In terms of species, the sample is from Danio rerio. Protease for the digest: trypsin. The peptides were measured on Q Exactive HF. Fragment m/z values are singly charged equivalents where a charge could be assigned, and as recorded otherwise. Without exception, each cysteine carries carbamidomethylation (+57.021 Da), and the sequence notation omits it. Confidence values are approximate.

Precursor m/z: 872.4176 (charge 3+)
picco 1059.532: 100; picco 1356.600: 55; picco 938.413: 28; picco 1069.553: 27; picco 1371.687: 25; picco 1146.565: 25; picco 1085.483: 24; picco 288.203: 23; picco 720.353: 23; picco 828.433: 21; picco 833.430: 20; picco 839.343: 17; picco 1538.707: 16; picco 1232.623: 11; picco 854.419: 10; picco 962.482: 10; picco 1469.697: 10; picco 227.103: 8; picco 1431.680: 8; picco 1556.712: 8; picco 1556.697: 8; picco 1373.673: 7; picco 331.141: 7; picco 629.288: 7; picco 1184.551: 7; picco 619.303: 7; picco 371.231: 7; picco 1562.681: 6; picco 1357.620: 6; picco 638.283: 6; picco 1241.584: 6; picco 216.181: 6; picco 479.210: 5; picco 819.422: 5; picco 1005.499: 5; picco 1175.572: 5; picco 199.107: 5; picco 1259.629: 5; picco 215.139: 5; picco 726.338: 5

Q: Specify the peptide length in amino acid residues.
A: Length: 23 residues.

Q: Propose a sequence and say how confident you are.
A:
1. DTSNHFHVFVGDLSPEITTDDIR | confident

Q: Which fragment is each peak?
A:
* 199.107 = internal-PE-CO
* 215.139 = internal-IT
* 227.103 = internal-PE
* 288.203 = y_2
* 619.303 = y_5
* 720.353 = y_6
* 726.338 = b_13-H2O 2+
* 833.430 = y_7
* 839.343 = b_7
* 938.413 = b_8
* 962.482 = y_8
* 1059.532 = y_9
* 1085.483 = b_9
* 1146.565 = y_10
* 1184.551 = b_10
* 1356.600 = b_12
* 1538.707 = b_14-H2O
* 1556.712 = b_14